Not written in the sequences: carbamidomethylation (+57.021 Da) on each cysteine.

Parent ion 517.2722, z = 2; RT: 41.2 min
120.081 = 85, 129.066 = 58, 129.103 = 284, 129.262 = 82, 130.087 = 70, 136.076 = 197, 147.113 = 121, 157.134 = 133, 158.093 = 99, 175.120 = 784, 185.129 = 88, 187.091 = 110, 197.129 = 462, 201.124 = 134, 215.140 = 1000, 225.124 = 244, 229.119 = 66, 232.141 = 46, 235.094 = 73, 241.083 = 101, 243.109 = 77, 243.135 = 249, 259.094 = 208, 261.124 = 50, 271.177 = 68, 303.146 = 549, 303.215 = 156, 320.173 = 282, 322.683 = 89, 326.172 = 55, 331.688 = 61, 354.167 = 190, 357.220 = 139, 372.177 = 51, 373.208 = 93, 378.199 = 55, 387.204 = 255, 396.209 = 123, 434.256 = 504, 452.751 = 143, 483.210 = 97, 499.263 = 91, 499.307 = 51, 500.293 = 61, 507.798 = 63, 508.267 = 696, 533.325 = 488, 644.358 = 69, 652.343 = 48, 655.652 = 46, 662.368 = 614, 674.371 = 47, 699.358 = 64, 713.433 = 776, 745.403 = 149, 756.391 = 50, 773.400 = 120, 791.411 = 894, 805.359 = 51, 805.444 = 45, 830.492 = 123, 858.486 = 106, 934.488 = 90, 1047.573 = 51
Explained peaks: 175.120: y1 | 303.215: y2 | 434.256: y3 | 533.325: y4 | 662.368: y5 | 331.688: y5^2 | 791.411: y6 | 396.209: y6^2 | 452.751: y7^2 | 243.135: b2 | 372.177: b3 | 158.093: y1-NH3 | 644.358: y5-H2O | 322.683: y5-H2O^2 | 773.400: y6-H2O | 387.204: y6-H2O^2 | 225.124: b2-H2O | 354.167: b3-H2O | 483.210: b4-H2O | 215.140: a2 | 508.267: precursor-H2O^2 | 201.124: internal EV-CO | 229.119: internal EV | 241.083: internal EE-H2O | 259.094: internal EE
Possible peptides:
1. ELEEVMKR [0.99]
Mods: none
Formula: C43H76N12O15S
Monoisotopic mass: 1032.5274 Da
Precursor error: +2.4 ppm
Backbone bonds with an ion: 7 of 7
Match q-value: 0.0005
Protein match: Splicing regulatory glutamine/lysine-rich protein 1 (SREK1, Q8WXA9)
Position in protein: 158-165
Organism: Homo sapiens

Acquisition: The analysed material came from Homo sapiens. Sample details: strain: A375 melanoma cell line; material: cells; extract: streptavidin enrichment of biotinylated proteins. enzyme=trypsin. Acquisition details: instrument Q Exactive, fragmentation HCD.